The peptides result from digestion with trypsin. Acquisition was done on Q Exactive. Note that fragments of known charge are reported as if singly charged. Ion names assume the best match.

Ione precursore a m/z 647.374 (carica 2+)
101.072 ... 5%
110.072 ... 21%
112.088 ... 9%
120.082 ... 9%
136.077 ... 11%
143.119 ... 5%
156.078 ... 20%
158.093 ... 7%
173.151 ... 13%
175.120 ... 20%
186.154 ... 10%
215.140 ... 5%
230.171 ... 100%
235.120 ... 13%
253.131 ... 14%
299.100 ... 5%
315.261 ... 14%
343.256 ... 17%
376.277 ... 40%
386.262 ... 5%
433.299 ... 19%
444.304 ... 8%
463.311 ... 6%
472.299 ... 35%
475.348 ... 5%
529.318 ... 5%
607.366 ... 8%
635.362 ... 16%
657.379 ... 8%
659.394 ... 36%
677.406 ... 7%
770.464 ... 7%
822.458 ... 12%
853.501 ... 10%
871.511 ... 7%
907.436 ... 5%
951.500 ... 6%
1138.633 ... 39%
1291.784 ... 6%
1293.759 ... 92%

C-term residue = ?
K = lysine.

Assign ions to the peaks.
376.277 y1 +K[TMT6plex] | 433.299 y2 +G | 659.394 y4 +PE | 822.458 y5 +Y | 951.500 y6 +E | 343.256 b1 +[TMT6plex]-L | 472.299 b2 +E | 635.362 b3 +Y | 315.261 a1 | 444.304 a2 | 607.366 a3 | 136.077 imm. Y | 230.171 intact tag

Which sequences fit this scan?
{"[TMT6plex]-LEYPEGK[TMT6plex]": "99%"}

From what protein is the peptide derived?
DUF899 domain-containing protein (H16_B0610, Q0K3L7), residues 230 to 236.

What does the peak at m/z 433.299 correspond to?
The identity of the m/z 433.299 peak is y2: the last 2 residues (GK), charge 1+.